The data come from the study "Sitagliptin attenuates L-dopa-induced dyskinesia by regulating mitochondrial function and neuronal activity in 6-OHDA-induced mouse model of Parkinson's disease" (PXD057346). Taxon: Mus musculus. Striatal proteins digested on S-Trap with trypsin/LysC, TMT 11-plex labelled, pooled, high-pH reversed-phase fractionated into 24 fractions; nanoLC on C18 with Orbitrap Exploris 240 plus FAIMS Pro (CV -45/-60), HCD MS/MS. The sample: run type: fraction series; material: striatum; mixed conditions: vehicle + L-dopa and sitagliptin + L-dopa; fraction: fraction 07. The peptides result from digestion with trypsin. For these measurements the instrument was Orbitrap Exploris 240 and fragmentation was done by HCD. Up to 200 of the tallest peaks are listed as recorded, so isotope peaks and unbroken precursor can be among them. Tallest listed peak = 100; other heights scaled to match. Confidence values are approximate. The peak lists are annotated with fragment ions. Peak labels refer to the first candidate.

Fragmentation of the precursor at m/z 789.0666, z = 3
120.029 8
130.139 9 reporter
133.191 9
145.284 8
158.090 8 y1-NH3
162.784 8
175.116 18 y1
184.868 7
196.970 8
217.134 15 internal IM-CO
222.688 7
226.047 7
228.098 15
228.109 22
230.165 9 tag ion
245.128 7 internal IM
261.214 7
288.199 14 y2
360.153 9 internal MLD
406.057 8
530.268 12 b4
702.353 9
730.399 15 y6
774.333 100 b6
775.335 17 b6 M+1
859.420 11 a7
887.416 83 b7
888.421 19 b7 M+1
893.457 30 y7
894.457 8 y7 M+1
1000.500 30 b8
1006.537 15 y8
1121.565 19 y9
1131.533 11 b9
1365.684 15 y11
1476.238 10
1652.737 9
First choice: (+229.16)-GAGDEDLIMLDIYAIEELR
ID confidence: 0.99
Mods: a TMT 6/10/11-plex tag on the N-terminus
Monoisotopic mass: 2364.2086 Da
Error: -12.9 ppm
Bond coverage: 11 of 18
Source protein: Alanine--tRNA ligase, cytoplasmic (Aars1, Q8BGQ7)
Protein's organism: Mus musculus
Neutral mass: 2364.178 Da
Residues whose order the peaks leave open: G1-D4, E5-D6, A14-E17